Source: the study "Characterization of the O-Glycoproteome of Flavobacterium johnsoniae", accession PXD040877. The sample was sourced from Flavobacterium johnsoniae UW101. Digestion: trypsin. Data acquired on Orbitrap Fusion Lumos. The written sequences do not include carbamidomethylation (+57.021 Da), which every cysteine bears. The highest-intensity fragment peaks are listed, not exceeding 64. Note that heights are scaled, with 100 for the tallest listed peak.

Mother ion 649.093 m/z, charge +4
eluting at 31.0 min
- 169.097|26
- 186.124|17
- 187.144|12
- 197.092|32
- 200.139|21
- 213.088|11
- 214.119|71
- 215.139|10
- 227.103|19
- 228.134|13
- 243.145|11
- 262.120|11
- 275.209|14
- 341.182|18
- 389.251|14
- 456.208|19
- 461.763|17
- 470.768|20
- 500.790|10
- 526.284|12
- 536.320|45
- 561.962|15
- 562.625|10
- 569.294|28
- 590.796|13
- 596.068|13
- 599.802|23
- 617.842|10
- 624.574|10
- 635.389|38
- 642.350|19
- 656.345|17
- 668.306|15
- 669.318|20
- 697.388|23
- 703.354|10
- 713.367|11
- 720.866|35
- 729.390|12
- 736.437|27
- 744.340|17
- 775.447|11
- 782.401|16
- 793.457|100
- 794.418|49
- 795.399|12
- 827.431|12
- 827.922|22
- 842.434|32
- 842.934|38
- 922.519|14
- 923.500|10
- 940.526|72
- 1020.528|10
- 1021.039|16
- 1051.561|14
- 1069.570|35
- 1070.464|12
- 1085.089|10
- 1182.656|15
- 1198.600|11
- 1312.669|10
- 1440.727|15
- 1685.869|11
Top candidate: VNPDKDLKPESSTLEFGTVFNKK [0.99]
PTMs: none; Elemental formula: C116H185N29O38; Monoisotopic mass: 2592.3435 Da; Matched intensity: 72%; Backbone bonds with an ion: 16 of 22
Annotated peaks: y2+ 275.21; y3+ 389.25; y4+ 536.32; y5+ 635.39; y6+ 736.44; y7+ 793.46; y8+ 940.53; y8++ 470.77; y9+ 1069.57; y10+ 1182.66; y11++ 642.35; y13++ 729.39; y15++ 842.43; y15+++ 561.96; y18++ 1020.53; b2+ 214.12; b6+ 669.32; b7+ 782.40; b15++ 827.43; y7-H2O+ 775.45; y8-H2O+ 922.52; y8-NH3+ 923.50; y8-H2O++ 461.76; y9-H2O+ 1051.56; y9-H2O++ 526.28; y13-NH3+ 1440.73; y13-NH3++ 720.87; b2-NH3+ 197.09; a2+ 186.12; int(TL-CO) 187.14; int(PD) 213.09; int(TL) 215.14; int(PE) 227.10; int(NK) 243.15; int(FN) 262.12; int(PDK) 341.18; int(PDKD) 456.21; int(PDKDL) 569.29; int(PDKDLK) 697.39; y15++ M+1 842.93